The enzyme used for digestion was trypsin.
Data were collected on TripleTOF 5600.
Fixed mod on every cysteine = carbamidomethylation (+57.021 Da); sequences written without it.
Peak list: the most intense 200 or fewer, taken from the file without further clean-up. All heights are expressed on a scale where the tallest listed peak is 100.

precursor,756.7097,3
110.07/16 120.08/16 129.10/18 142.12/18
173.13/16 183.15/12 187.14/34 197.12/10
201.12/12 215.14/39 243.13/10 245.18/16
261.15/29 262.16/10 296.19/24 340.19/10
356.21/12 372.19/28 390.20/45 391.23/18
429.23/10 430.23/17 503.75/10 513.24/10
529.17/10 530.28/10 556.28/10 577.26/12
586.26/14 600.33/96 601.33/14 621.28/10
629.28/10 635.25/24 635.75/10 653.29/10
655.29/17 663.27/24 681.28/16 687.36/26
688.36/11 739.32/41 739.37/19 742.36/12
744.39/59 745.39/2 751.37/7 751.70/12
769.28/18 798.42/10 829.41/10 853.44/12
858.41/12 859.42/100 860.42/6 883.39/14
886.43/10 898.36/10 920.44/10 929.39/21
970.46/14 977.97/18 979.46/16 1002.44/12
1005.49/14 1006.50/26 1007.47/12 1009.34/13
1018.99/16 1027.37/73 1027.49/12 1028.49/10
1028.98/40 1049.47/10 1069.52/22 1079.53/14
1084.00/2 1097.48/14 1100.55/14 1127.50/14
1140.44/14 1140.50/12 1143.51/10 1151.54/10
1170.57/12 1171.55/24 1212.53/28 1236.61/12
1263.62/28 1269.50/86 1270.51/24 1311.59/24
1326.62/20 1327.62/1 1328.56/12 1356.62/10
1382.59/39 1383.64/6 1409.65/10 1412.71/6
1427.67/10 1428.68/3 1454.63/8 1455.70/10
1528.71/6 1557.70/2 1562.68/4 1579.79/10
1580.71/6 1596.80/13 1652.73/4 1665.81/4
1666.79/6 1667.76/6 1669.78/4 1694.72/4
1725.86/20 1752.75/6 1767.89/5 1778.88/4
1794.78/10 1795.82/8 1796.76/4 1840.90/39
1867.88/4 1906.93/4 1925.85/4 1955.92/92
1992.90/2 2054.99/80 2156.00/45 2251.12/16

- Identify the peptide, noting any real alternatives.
  LTVDDELRTGYFNGSPLEGGK [99%]

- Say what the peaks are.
  y3 = 261.15 | y4 = 390.20 | y6 = 600.33 | y7 = 687.36 | y8 = 744.39 | y10 = 1005.49 | y13 = 1326.62 | y15^2 = 798.42 | y17^2 = 920.44 | y18^2 = 977.97 | y19^2 = 1027.49 | b2 = 215.14 | b4 = 429.23 | b10 = 1100.55 | b11 = 1263.62 | y1-18 = 129.10 | y4-18 = 372.19 | y11-17 = 1151.54 | y19-17^2 = 1018.99 | y20-17^2 = 1069.52 | b2-18 = 197.12 | b3-18 = 296.19 | b6-18 = 655.29 | a2 = 187.14 | internal-PLE = 340.19 | y3+i = 262.16 | y7+i = 688.36 | y13+i = 1327.62

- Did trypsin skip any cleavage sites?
  Yes, 1: after R8.

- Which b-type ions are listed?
  b2, b4, b10 and b11.

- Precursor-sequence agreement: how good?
  With a calculated m/z of 756.7096, the error comes to +0.1 ppm.

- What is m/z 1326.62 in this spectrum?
  What appears at m/z 1326.62 is y13, namely the last 13 residues (TGYFNGSPLEGGK), charge 1+.